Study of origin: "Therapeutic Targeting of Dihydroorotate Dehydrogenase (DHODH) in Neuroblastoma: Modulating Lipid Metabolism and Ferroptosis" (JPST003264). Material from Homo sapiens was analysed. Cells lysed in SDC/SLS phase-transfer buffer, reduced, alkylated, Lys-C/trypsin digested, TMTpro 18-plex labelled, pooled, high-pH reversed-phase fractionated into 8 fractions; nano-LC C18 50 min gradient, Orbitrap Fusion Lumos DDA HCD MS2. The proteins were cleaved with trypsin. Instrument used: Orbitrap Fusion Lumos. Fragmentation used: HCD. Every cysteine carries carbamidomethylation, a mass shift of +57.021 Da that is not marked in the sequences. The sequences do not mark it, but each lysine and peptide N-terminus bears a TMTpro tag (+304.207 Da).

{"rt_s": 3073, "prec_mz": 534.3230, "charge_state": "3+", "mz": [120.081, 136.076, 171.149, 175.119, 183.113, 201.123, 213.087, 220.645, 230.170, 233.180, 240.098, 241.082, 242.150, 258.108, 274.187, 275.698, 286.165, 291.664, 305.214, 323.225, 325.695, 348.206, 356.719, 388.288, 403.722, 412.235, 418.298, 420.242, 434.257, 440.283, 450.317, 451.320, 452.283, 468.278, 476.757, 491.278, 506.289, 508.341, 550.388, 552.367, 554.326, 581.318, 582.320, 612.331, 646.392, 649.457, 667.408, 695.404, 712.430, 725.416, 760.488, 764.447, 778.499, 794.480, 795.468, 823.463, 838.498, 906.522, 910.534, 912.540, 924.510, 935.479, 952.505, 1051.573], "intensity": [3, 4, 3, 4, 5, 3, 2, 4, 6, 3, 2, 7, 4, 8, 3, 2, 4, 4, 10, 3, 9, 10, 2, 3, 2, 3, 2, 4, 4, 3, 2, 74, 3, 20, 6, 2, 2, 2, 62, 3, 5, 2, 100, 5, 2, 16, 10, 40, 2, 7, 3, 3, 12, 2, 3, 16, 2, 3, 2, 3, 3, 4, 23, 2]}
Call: YNLQEVVK - confident
Modifications: only the fixed ones
Monoisotopic mass: 1599.9481 Da
Error: -0.6 ppm
Backbone bonds with an ion: 7 of 7
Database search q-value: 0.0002
Source protein: THUMP domain-containing protein 1 (THUMPD1, Q9NXG2)
Position in protein: 262-269
Observed mass: 1599.947 Da
Residues the ladder does not order: none
Fragment ions: b_2+ 582.320, y_1+ 451.320, y_2+ 550.388, b_3+ 695.404, b_5+ 952.505, b_1+ 468.278, b_4+ 823.463, y_3+ 649.457, y_4+ 778.499, a_3+ 667.408, tag ion 305.214, internal QE 258.108, a_2+ 554.326, b_5-NH3+ 935.479, immonium Y 136.076, internal LQ 242.150, a_5+ 924.510, y_4-H2O+ 760.488, a_1+ 440.283, a_4+ 795.468, internal QE-H2O 240.098, b_6+ 1051.573, y_2++ 275.698
Further peaks fit a co-eluting peptide: SGYLLPDTK, charge 3, m/z 534.65; its peaks: y_2+ 552.367, b_3+ 612.331, b_4+ 725.416, y_4+ 764.447, b_5+ 838.498